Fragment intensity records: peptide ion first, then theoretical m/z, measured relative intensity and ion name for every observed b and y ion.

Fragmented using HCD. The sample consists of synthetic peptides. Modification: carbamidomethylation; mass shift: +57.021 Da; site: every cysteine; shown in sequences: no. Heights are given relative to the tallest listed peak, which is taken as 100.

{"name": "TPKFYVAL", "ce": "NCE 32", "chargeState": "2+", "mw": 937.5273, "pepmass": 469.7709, "x": [132.102, 199.108, 203.139, 302.207, 319.171, 327.203, 368.705, 419.247, 474.271, 637.334, 736.403, 740.434, 807.440, 837.487], "h": [100, 8, 69, 1, 2, 11, 2, 2, 15, 60, 72, 2, 29, 2], "annotation": ["y1", "b2", "y2", "y3", "b5^2", "b3", "b6^2", "y7^2", "b4", "b5", "b6", "y6", "b7", "y7"]}

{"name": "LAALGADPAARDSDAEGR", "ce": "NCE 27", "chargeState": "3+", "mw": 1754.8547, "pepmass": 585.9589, "x": [185.128, 232.140, 256.166, 369.250, 432.220, 572.771, 630.284, 634.279, 665.803, 694.313, 750.856, 786.374, 821.893], "h": [22, 2, 23, 3, 4, 44, 7, 1, 10, 100, 33, 51, 15], "annotation": ["b2", "y2", "b3", "b4", "y4", "y11^2", "y12^2", "y6", "y13^2", "y14^2", "y15^2", "y16^2", "y17^2"]}

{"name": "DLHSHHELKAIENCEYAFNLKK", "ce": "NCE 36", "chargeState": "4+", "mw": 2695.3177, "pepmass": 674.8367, "x": [147.113, 217.139, 229.118, 243.114, 275.208, 325.205, 338.187, 360.724, 364.167, 366.177, 388.292, 427.895, 428.688, 442.255, 453.209, 470.909, 485.230, 502.335, 508.923, 549.278, 562.267, 584.797, 586.792, 590.268, 605.281, 641.339, 643.814, 649.403, 657.340, 705.860, 720.440, 727.327, 762.881, 842.897, 856.370, 883.504, 907.418, 969.454, 1012.546, 1097.549, 1172.577], "h": [64, 3, 12, 3, 67, 8, 4, 12, 19, 59, 26, 3, 45, 25, 16, 9, 23, 43, 17, 22, 31, 43, 9, 35, 16, 28, 5, 73, 9, 50, 100, 18, 31, 21, 26, 86, 20, 23, 19, 5, 7], "annotation": ["y1", "y5^3", "b2", "b6^3", "y2", "y5^2", "y8^3", "y6^2", "b6^2", "b3", "y3", "b11^3", "b7^2", "y7^2", "b4", "b12^3", "b8^2", "y4", "b13^3", "b9^2", "b14^3", "b10^2", "y9^2", "b5", "b15^3", "b11^2", "y10^2", "y5", "y16^3", "b12^2", "y6", "b6", "b13^2", "b14^2", "b7", "y7", "b15^2", "b8", "y8", "b9", "y9"]}

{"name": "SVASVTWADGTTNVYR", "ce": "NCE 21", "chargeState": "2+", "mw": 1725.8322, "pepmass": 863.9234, "x": [175.119, 187.108, 258.145, 338.182, 345.177, 437.251, 444.245, 545.293, 551.294, 591.781, 642.304, 652.341, 691.839, 731.372, 735.355, 753.389, 770.873, 802.409, 810.410, 917.436, 925.437, 974.458, 996.474, 1075.505, 1182.554, 1283.601, 1382.670, 1389.664, 1469.702, 1540.739], "h": [9, 12, 14, 26, 16, 7, 16, 21, 11, 3, 8, 14, 3, 8, 9, 9, 21, 8, 34, 9, 62, 1, 89, 3, 64, 100, 11, 8, 8, 5], "annotation": ["y1", "b2", "b3", "y2", "b4", "y3", "b5", "b6", "y4", "y10^2", "y11^2", "y5", "y12^2", "b7", "y13^2", "y6", "y14^2", "b8", "y7", "b9", "y8", "b10", "y9", "b11", "y10", "y11", "y12", "b14", "y13", "y14"]}